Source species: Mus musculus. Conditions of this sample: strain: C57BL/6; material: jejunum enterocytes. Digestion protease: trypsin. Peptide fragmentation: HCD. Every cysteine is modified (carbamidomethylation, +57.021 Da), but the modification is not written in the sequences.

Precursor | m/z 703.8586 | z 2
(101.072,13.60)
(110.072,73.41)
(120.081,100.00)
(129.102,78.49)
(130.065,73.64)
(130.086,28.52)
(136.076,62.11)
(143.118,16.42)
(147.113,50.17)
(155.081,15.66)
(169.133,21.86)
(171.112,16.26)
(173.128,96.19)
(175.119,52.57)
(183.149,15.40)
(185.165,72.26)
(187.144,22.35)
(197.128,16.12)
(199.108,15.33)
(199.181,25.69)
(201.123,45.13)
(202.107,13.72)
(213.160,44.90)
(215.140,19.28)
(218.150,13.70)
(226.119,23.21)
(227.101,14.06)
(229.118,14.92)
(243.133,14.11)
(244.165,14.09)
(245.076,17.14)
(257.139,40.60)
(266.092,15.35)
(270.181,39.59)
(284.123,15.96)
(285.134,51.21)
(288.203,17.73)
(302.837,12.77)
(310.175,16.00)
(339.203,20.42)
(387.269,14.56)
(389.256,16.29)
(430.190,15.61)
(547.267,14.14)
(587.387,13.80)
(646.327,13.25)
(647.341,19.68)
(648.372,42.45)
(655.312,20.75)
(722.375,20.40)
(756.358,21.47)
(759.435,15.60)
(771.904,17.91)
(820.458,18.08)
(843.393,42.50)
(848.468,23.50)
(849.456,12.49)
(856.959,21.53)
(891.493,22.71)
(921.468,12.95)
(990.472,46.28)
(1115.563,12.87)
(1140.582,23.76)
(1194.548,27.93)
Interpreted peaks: 147.113 is y1 +K | 218.150 is y2 +A | 655.312 is y6 | 756.358 is y7 +T | 843.393 is y8 +S | 990.472 is y9 +F | 1194.548 is y11 +GF | 213.160 is b2 +VL | 270.181 is b3 +G | 129.102 is y1-H2O | 130.086 is y1-NH3 | 201.123 is y2-NH3 | 185.165 is a2 | 101.072 is immonium Q | 110.072 is immonium H | 120.081 is immonium F
Plausible peptides:
  VLGFFSTGDQHAK - 99%
PTMs: none
Elemental formula: C64H95N17O19
Calculated mass: 1405.6990 Da
Matched intensity: 39%
Cleavages seen: 8 of 12
Organism: Mus musculus
Precursor neutral mass: 1405.703 Da
Cleavage: one end was not made by the enzyme